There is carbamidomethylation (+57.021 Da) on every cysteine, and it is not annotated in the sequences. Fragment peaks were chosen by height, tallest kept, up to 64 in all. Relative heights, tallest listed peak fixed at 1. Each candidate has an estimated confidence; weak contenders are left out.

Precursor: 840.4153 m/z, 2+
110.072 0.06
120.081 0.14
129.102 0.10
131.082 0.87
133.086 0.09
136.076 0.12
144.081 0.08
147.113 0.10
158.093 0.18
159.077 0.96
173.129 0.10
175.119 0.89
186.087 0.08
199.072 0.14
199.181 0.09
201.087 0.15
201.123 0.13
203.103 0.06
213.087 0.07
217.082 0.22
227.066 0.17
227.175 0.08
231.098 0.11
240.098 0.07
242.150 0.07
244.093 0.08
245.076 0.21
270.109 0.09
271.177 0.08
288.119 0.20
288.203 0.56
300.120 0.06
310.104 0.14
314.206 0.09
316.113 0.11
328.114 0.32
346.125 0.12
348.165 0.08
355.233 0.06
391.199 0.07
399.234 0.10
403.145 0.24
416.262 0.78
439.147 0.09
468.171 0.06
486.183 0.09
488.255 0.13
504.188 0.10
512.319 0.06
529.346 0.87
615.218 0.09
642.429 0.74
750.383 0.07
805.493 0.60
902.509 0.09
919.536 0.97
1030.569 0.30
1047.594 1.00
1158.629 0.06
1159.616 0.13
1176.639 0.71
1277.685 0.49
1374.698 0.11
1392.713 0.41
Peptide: SAEDTEQNYLLQIR (0.99)
Modifications: none | Share of listed intensity explained: 88% | Bond coverage: 12 of 13
Fragment ions:
y8+: 1047.594
y7+: 919.536
b2+: 159.077
y1+: 175.119
a2+: 131.082
y4+: 529.346
y3+: 416.262
y5+: 642.429
y9+: 1176.639
y6+: 805.493
y2+: 288.203
y10+: 1277.685
y11+: 1392.713
int. EDT-H2O: 328.114
y8-NH3+: 1030.569
b4+: 403.145
int. DT: 217.082
int. ED: 245.076
b3+: 288.119
y1-NH3+: 158.093
int. ED-H2O: 227.066
int. AE: 201.087
int. DT-H2O: 199.072
y9-NH3+: 1159.616
immonium Y: 136.076
int. EDT: 346.125
int. TE: 231.098
y11-H2O+: 1374.698
int. AED: 316.113
y3-NH3+: 399.234
int. LL-CO: 199.181
b3-H2O+: 270.109
y7-NH3+: 902.509
b5-H2O+: 486.183
y2-NH3+: 271.177
int. LL: 227.175
int. LQ: 242.150
int. TE-H2O: 213.087
int. NYL: 391.199
y4-NH3+: 512.319
int. TE-CO: 203.103
int. LLQ: 355.233
y9-H2O+: 1158.629

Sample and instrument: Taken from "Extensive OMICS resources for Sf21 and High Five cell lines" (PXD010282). The study's record names Spodoptera frugiperda and Trichoplusia ni. Sample details: strain: Sf21; material: cells; extract: tryptic peptides, high pH reversed-phase prefractionated; method: MaxQuant Andromeda peak list, HCD FTMS. Digested with trypsin. Peaks come from MaxQuant's processed lists, in which most multiply charged fragments are given as 1+.